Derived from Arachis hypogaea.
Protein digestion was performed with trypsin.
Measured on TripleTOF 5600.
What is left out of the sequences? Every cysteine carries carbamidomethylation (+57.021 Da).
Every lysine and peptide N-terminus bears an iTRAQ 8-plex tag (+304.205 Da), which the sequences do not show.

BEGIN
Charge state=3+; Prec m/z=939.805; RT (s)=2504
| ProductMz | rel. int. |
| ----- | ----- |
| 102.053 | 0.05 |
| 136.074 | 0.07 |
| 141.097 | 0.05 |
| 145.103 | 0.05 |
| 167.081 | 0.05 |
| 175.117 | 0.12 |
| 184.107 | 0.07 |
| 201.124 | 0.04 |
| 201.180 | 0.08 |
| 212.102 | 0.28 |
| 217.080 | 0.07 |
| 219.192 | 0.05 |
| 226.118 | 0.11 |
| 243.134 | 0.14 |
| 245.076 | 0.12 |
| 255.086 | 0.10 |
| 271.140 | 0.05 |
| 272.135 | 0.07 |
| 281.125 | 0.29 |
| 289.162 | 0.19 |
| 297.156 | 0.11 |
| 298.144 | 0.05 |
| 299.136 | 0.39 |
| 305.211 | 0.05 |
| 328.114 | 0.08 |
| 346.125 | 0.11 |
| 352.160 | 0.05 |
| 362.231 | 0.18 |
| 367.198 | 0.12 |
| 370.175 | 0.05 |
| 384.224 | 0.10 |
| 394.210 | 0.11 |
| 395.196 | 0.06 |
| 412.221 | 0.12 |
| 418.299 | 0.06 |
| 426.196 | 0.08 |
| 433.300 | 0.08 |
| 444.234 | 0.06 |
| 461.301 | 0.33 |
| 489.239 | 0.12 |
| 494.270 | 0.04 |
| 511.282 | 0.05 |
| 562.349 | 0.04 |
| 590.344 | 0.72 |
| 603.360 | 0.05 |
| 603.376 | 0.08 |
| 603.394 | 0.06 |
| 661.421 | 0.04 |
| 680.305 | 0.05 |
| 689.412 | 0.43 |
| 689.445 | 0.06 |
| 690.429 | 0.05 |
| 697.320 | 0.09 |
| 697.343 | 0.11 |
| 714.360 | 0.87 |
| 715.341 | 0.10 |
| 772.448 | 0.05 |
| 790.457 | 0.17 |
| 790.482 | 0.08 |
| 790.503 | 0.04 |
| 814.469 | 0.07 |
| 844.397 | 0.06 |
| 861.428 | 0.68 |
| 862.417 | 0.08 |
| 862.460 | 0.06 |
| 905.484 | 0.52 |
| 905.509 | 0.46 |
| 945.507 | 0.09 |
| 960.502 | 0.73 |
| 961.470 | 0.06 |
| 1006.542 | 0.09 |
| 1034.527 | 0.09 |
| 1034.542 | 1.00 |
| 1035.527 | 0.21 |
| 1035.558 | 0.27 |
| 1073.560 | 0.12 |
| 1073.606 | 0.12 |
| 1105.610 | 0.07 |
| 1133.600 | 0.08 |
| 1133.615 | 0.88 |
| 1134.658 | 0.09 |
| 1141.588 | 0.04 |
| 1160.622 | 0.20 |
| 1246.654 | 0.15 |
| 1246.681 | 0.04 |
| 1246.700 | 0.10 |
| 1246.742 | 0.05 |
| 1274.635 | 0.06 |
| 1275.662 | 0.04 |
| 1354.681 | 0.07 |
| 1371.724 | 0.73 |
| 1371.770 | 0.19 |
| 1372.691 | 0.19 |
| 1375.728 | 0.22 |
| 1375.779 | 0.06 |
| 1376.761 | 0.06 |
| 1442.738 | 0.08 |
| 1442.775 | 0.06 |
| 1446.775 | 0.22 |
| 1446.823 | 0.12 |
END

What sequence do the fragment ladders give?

Precursor: m/z 939.805; charge: 3+; neutral mass: 2816.393 Da.

y series from the C-terminal end, starting value H2O + H+ (19.018):
y1 175.117: +156.099 = R
y2 289.162: +114.045 = N
y4 489.239: +200.077 = a gap (could be A + E, in either order)
y6 714.360: +225.121 = a gap (could be P + Q, in either order)
y7 861.428: +147.068 = F
y8 960.502: +99.074 = V
y10 1160.622: +200.120 = a gap (could be L/I + S, or T + V, in either order)
y12 1371.724: +211.102 = a gap (could be N + P, in either order)
From the last y ion to the whole peptide (MH+): 1445.68 = a gap, not read here

b ladder, starting at 1.007 for a proton, read from the N-terminus:
b1 362.231: +361.224 = G with the terminal +304.21
b2 461.301: +99.070 = V
b3 590.344: +129.043 = E
b4 689.412: +99.068 = V
b5 790.457: +101.045 = T
b6 905.484: +115.027 = D
b7 1034.527: +129.043 = E
b8 1133.600: +99.073 = V
b9 1246.681: +113.081 = L/I
b10 1375.728: +129.047 = E
b11 1446.775: +71.047 = A

So far the sequence reads GVEVTDEVLEA[211.102 Da][200.120 Da]VF[225.121 Da][200.077 Da]NR, with masses in place of the unread parts. Each L may be isoleucine.

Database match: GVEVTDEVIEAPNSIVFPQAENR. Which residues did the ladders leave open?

211.102: PN, 211.096 by calculation
200.120: SI, 200.116 by calculation
225.121: PQ, 225.111 by calculation
200.077: AE, 200.080 by calculation
Peptide mass: 2816.450 Da (calculated).

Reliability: 0.99
Interpreted peaks: y1 175.117 | internal PN-CO 184.107 | internal VT 201.124 | internal PN 212.102 | internal TD 217.080 | internal PQ 226.118 | internal IE 243.134 | internal DE 245.076 | y2-NH3 272.135 | internal PNS-H2O 281.125 | y2 289.162 | internal PQA 297.156 | internal PNS 299.136 | tag ion 305.211 | internal TDE-H2O 328.114 | internal TDE 346.125 | b1 362.231 | internal PNSI 412.221 | internal PQAE 426.196 | a2 433.300 | b2 461.301 | y4 489.239 | a3 562.349 | b3 590.344 | a4 661.421 | b4 689.412 | y6-NH3 697.320 | y6 714.360 | b5-H2O 772.448 | b5 790.457 | y7-NH3 844.397 | y7 861.428 | b6 905.484 | y8 960.502 | b7 1034.527 | y9 1073.560 | a8 1105.610 | b8 1133.600 | y10 1160.622 | b9 1246.681 | y11 1274.635 | y12-NH3 1354.681 | y12 1371.724 | b10 1375.728 | y13 1442.738 | b11 1446.775